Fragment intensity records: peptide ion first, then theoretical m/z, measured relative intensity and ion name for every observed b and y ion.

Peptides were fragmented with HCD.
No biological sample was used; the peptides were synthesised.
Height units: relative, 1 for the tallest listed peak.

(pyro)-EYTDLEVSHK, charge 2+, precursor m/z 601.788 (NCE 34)
[147.113, 0.23] <y1>;
[275.103, 0.31] <b2>;
[284.172, 0.40] <y2>;
[356.703, 0.12] <y6^2+>;
[371.204, 0.75] <y3>;
[376.150, 0.39] <b3>;
[414.217, 0.13] <y7^2+>;
[464.740, 0.26] <y8^2+>;
[470.272, 0.64] <y4>;
[491.177, 0.70] <b4>;
[546.272, 0.02] <y9^2+>;
[599.315, 1.00] <y5>;
[604.261, 0.16] <b5>;
[712.399, 0.66] <y6>;
[733.304, 0.06] <b6>;
[827.426, 0.52] <y7>;
[928.473, 0.20] <y8>

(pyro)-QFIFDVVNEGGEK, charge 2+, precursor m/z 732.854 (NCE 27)
[147.113, 0.04] <y1>;
[259.108, 0.02] <b2>;
[276.155, 0.02] <y2>;
[333.177, 0.03] <y3>;
[372.192, 0.51] <b3>;
[390.198, 0.12] <y4>;
[519.260, 0.20] <b4>;
[547.262, 0.10] <y10^2+>;
[603.804, 0.02] <y11^2+>;
[633.284, 0.48] <y6>;
[634.287, 0.48] <b5>;
[732.352, 1.00] <y7>;
[733.356, 0.78] <b6>;
[831.421, 0.35] <y8>;
[832.424, 0.12] <b7>;
[946.448, 0.57] <y9>;
[1075.510, 0.04] <b9>;
[1093.516, 0.31] <y10>;
[1206.600, 0.01] <y11>

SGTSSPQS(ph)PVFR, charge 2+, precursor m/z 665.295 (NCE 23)
[175.119, 0.15] <y1>;
[246.108, 0.12] <b3>;
[322.187, 0.08] <y2>;
[333.140, 0.07] <b4>;
[420.173, 0.22] <b5>;
[455.713, 0.37] <y7^2+>;
[499.229, 0.17] <y8^2+>;
[518.309, 0.20] <y4>;
[542.745, 0.07] <y9^2+>;
[593.269, 0.15] <y10^2+>;
[621.779, 0.06] <y11^2+>;
[645.284, 0.06] <b7>;
[685.307, 0.14] <y5>;
[910.418, 1.00] <y7>;
[997.450, 0.20] <y8>;
[1008.403, 0.05] <b10>;
[1084.482, 0.12] <y9>

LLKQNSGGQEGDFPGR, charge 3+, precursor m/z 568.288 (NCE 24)
[165.100, 0.04] <y3^2+>;
[175.119, 0.02] <y1>;
[227.175, 0.25] <b2>;
[232.140, 0.05] <y2>;
[238.634, 0.04] <y4^2+>;
[329.193, 0.46] <y3>;
[342.706, 0.01] <b6^2+>;
[355.270, 0.03] <b3>;
[371.216, 0.02] <b7^2+>;
[389.180, 0.03] <y7^2+>;
[399.727, 0.05] <b8^2+>;
[453.209, 0.06] <y8^2+>;
[463.756, 0.21] <b9^2+>;
[476.262, 0.39] <y4>;
[481.720, 0.03] <y9^2+>;
[483.329, 0.04] <b4>;
[510.231, 0.02] <y10^2+>;
[528.278, 0.34] <b10^2+>;
[553.747, 0.05] <y11^2+>;
[556.788, 0.07] <b11^2+>;
[591.289, 0.22] <y5>;
[597.372, 0.07] <b5>;
[610.768, 0.03] <y12^2+>;
[614.302, 0.12] <b12^2+>;
[648.310, 1.00] <y6>;
[674.797, 0.03] <y13^2+>;
[684.404, 0.06] <b6>;
[687.836, 0.03] <b13^2+>;
[738.845, 0.70] <y14^2+>;
[741.425, 0.06] <b7>;
[777.353, 0.54] <y7>;
[795.387, 0.17] <y15^2+>;
[798.447, 0.08] <b8>;
[905.411, 0.03] <y8>;
[926.505, 0.09] <b9>;
[962.433, 0.03] <y9>;
[1019.454, 0.03] <y10>;
[1227.596, 0.02] <b12>